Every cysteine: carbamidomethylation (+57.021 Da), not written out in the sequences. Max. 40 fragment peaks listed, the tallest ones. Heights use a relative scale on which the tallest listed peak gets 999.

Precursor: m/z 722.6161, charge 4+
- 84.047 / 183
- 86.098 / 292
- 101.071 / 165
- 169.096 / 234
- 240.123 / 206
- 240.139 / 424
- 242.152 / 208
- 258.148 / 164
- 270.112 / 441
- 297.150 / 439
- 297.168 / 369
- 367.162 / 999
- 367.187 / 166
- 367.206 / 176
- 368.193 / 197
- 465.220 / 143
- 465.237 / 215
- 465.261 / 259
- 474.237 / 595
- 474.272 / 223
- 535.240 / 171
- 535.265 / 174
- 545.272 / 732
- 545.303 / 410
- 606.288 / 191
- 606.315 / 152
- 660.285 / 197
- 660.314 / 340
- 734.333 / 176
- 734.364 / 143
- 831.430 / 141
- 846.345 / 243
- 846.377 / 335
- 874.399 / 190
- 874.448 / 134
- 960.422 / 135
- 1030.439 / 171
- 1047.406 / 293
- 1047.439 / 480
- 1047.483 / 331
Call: GSLQPAPAQPPGDPAAQASVSNGEDAGGGAGR, uncertain, 60% / something unlisted, uncertain, 40%
Assignments:
- 84.047 / 183 imm E-H2O
- 86.098 / 292 imm L/I
- 101.071 / 165 imm Q
- 169.096 / 234 ?
- 240.123 / 206 ?
- 240.139 / 424 b3-H2O
- 242.152 / 208 ?
- 258.148 / 164 b3
- 270.112 / 441 internal PGD
- 297.150 / 439 ?
- 297.168 / 369 ?
- 367.162 / 999 internal PPGD
- 367.187 / 166 ?
- 367.206 / 176 ?
- 368.193 / 197 b4-H2O
- 465.220 / 143 ?
- 465.237 / 215 b5-H2O
- 465.261 / 259 ?
- 474.237 / 595 y6
- 474.272 / 223 ?
- 535.240 / 171 ?
- 535.265 / 174 ?
- 545.272 / 732 y7
- 545.303 / 410 ?
- 606.288 / 191 ?
- 606.315 / 152 ?
- 660.285 / 197 ?
- 660.314 / 340 y8
- 734.333 / 176 ?
- 734.364 / 143 ?
- 831.430 / 141 ?
- 846.345 / 243 ?
- 846.377 / 335 y10
- 874.399 / 190 ?
- 874.448 / 134 ?
- 960.422 / 135 y11
- 1030.439 / 171 y12-NH3
- 1047.406 / 293 ?
- 1047.439 / 480 y12
- 1047.483 / 331 ?

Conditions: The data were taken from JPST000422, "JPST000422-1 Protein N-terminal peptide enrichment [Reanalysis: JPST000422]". The sample: run type: fraction series; organism: Homo sapiens; strain: HEK293T; material: cells; extract: TrypN digest, SCX salt gradient fractionation; fraction: SCX fraction 15. Protease for the digest: trypsin. Measurements were performed with Orbitrap Fusion Lumos as the instrument.